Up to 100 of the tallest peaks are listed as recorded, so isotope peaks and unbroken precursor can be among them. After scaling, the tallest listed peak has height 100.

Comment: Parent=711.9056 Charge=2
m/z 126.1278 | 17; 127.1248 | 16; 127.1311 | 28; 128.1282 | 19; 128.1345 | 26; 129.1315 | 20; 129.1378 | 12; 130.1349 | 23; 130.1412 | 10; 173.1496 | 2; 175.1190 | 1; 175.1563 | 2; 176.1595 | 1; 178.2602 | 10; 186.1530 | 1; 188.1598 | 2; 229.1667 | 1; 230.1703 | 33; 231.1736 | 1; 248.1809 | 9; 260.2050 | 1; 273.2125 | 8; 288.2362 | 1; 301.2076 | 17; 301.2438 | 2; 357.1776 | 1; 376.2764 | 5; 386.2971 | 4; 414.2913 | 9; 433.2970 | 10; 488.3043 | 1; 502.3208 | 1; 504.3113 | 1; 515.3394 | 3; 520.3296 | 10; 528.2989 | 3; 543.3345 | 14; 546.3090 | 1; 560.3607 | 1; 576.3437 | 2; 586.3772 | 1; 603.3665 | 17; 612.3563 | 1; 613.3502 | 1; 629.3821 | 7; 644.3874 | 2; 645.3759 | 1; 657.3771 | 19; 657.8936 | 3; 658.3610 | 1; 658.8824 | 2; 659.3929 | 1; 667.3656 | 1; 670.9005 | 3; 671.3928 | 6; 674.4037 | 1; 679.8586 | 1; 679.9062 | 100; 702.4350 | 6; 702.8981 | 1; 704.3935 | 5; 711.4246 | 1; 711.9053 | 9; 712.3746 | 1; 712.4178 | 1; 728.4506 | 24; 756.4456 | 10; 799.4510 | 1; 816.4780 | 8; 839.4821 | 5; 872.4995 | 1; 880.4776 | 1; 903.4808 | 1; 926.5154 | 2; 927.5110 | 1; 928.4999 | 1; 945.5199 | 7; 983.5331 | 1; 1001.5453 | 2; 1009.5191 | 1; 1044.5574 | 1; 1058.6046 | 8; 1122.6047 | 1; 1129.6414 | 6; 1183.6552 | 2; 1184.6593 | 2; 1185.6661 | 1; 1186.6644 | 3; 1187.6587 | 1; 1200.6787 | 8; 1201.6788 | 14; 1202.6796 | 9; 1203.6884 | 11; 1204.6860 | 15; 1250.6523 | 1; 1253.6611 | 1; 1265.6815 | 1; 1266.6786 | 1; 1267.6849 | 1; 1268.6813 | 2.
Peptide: [TMT6plex]-ALENVM[Oxidation]SGK[TMT6plex]
Assignment confidence: very high, 99%
Monoisotopic mass: 1421.7954 Da
Precursor mass error: +0.9 ppm
Cleavages seen: 8 of 8
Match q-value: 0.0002
Source protein: NADH dehydrogenase [ubiquinone] 1 alpha subcomplex subunit 2 (Ndufa2, G3I592)
Residues: 90-98
Fragment matches: 376.2764 is y1+, 433.2970 is y2+, 520.3296 is y3+, 667.3656 is y4+, 880.4776 is y6+, 1009.5191 is y7+, 1122.6047 is y8+, 301.2076 is b1+, 414.2913 is b2+, 543.3345 is b3+, 657.3771 is b4+, 756.4456 is b5+, 903.4808 is b6+, 502.3208 is y3-H2O+, 603.3665 is y4-CH4SO+, 702.4350 is y5-CH4SO+, 816.4780 is y6-CH4SO+, 945.5199 is y7-CH4SO+, 1058.6046 is y8-CH4SO+, 839.4821 is b6-CH4SO+, 926.5154 is b7-CH4SO+, 983.5331 is b8-CH4SO+, 273.2125 is a1+, 386.2971 is a2+, 515.3394 is a3+, 629.3821 is a4+, 728.4506 is a5+, 679.9062 is precursor-CH4SO++, 702.8981 is precursor-H2O++, 711.9053 is precursor++, 357.1776 is LEN internal, 230.1703 is whole tag, 126.1278 is tag reporter, 127.1248 is tag reporter, 127.1311 is tag reporter, 128.1282 is tag reporter, 128.1345 is tag reporter, 129.1315 is tag reporter, 129.1378 is tag reporter, 130.1349 is tag reporter, 130.1412 is tag reporter, 231.1736 is whole tag M+1, 927.5110 is b7-CH4SO+ M+1

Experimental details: Source species: Cricetulus griseus. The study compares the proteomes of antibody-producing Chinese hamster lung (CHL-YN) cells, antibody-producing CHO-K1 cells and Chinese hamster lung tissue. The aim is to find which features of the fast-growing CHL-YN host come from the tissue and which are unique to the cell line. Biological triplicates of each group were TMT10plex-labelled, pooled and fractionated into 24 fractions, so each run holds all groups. Recorded for this sample: tmt channels: CHO-K1-IgG cells, CHL-YN-IgG cells, lung tissue (triplicates); fraction: 12. Protein cleavage by trypsin. Spectra were acquired by HCD fragmentation; the instrument was Orbitrap Fusion Lumos.